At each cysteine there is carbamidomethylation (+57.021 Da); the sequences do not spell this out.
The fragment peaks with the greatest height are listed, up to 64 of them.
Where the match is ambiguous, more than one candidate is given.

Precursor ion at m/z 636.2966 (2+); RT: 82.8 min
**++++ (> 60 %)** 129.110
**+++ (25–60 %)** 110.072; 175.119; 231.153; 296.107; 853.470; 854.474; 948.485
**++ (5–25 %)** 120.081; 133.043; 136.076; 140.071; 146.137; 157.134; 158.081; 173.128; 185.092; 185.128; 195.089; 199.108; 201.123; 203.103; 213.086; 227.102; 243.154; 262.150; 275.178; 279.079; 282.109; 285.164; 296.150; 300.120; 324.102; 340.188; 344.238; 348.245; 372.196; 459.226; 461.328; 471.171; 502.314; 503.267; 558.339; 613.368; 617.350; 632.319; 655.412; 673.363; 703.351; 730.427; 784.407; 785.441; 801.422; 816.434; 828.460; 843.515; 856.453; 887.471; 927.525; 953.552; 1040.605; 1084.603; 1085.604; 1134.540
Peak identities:
175.119: y1
558.339: y5
673.363: y6
801.422: y7
948.485: y8
324.102: b2
471.171: b3
133.043: a1
296.107: a2
120.081: immonium F
136.076: immonium Y
Putative peptide: CYFQDLQAAR
Posterior probability: 0.99
Next best: n/a
Formula: C55H82N16O17S; Theoretical neutral mass: 1270.5765 Da; Mass error: +1.7 ppm; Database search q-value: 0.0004; Protein: Rab3 GTPase-activating protein non-catalytic subunit (RAB3GAP2, Q9H2M9); Residues: 9-18; Species: Homo sapiens; Peptide ends: one end was not made by the enzyme; Order taken from the database: C1-Y2, L6-A9

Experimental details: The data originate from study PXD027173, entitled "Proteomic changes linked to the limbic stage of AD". The material is from Homo sapiens. Proteolysis was carried out with trypsin. MS/MS on Q Exactive HF, fragmentation by HCD.